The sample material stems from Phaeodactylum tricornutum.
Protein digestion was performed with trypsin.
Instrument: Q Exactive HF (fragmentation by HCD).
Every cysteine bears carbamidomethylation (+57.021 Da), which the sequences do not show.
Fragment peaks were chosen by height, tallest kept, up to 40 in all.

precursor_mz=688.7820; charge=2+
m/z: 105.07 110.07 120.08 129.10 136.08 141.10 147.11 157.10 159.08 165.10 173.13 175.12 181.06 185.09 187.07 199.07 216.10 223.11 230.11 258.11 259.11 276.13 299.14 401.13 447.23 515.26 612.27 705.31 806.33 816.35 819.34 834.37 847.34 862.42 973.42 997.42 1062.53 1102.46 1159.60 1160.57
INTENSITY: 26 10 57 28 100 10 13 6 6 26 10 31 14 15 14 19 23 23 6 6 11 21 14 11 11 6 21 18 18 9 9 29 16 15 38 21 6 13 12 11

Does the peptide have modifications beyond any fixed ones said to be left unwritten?
The answer is no.

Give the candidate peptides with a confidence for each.
ESYYEEEQSGR
ID confidence: very strong, 99%

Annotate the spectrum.
136.08 is Y immonium, 175.12 is y1, 199.07 is b2-18, 447.23 is y4, 705.31 is y6, 816.35 is y7-18, 834.37 is y7, 997.42 is y8

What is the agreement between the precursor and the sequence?
The m/z should be 688.7837 in theory, so the error is -2.4 ppm.